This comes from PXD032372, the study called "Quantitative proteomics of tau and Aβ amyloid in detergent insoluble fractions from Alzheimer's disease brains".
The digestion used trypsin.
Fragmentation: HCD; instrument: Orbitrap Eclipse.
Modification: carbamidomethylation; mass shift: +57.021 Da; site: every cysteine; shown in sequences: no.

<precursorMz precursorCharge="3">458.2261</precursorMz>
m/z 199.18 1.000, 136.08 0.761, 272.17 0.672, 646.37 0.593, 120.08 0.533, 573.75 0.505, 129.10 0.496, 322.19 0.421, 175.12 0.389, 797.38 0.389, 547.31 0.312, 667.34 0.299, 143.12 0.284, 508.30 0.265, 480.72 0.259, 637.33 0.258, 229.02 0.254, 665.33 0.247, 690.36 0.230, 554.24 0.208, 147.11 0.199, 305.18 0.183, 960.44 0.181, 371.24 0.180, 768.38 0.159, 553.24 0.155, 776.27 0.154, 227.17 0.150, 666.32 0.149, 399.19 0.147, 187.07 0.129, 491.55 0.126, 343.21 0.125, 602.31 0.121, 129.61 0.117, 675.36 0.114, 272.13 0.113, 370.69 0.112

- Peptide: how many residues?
  A total of 11 residues.

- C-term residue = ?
  R = arginine.

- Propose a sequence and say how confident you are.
  LIGEYCEHVPR [99%]

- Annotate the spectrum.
  136.08 imm(Y); 175.12 y1; 187.07 internal GE; 199.18 a2; 227.17 b2; 272.17 y2; 371.24 y3; 399.19 y6++; 480.72 y7++; 508.30 y4; 573.75 y9++; 637.33 y5; 797.38 y6; 960.44 y7

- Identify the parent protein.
  AP-3 complex subunit beta-2 (AP3B2, Q13367), residues 507 to 517.